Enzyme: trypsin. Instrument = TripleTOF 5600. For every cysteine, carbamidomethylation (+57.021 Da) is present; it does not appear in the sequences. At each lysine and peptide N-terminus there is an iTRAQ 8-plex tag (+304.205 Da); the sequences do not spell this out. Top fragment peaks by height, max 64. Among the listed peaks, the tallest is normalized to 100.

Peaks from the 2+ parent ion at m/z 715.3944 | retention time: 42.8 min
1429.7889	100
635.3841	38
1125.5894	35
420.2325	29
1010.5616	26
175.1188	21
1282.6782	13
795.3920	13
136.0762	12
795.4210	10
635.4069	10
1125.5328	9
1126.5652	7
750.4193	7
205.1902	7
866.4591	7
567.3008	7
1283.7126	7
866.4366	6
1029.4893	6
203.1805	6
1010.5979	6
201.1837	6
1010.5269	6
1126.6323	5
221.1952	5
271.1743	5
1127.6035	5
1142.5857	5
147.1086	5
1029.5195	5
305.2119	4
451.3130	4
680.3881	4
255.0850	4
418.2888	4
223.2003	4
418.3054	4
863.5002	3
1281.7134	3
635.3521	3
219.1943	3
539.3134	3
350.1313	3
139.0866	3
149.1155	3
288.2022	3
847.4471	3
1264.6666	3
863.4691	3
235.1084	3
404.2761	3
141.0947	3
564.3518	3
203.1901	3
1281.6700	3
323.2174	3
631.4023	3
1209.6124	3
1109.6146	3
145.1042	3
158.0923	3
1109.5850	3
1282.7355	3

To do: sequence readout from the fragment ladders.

The precursor sits at m/z 715.3944 with charge 2+, so the neutral mass is 1428.774 Da.

y ions in order from the C-terminus, measured from water plus a proton (19.018):
y1 175.1188: +156.1010 = R
y2 288.2022: +113.0834 = L/I
y4 564.3518: +276.1496 = a gap that may be L/I + Y (this step gives no order)
y5 635.3841: +71.0323 = A
y6 750.4193: +115.0352 = D
y7 863.5002: +113.0809 = L/I
y8 1010.5616: +147.0614 = F
MH+ exceeds the last y ion by 419.22, corresponding to D with the terminal +304.21

For the b series, read from the N-terminus and start from a proton (1.007):
b1 420.2325: +419.2252 = D with the terminal +304.21
b2 567.3008: +147.0683 = F
b3 680.3881: +113.0873 = L/I
b4 795.4210: +115.0329 = D
b5 866.4591: +71.0381 = A
b6 1029.5195: +163.0604 = Y
b7 1142.5857: +113.0662 = L/I
MH+ less water exceeds the last b ion by 269.19, corresponding to a gap that may be L/I + R (this step gives no order)

The matched peptide is DFIDAYLIR, calculated mass 1428.792 Da. The ladders do not distinguish L from I.

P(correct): 0.90
Assignments: 175.1188: y1 +R; 288.2022: y2 +I; 564.3518: y4 +YL; 635.3841: y5 +A; 750.4193: y6 +D; 863.5002: y7 +I; 1010.5616: y8 +F; 420.2325: b1 +D; 567.3008: b2 +F; 680.3881: b3 +I; 795.4210: b4 +D; 866.4591: b5 +A; 1029.5195: b6 +Y; 1142.5857: b7 +L; 158.0923: y1-17; 271.1743: y2-17; 539.3134: a2; 1429.7889: prec; 350.1313: internal DAY; 136.0762: Y immonium; 305.2119: whole tag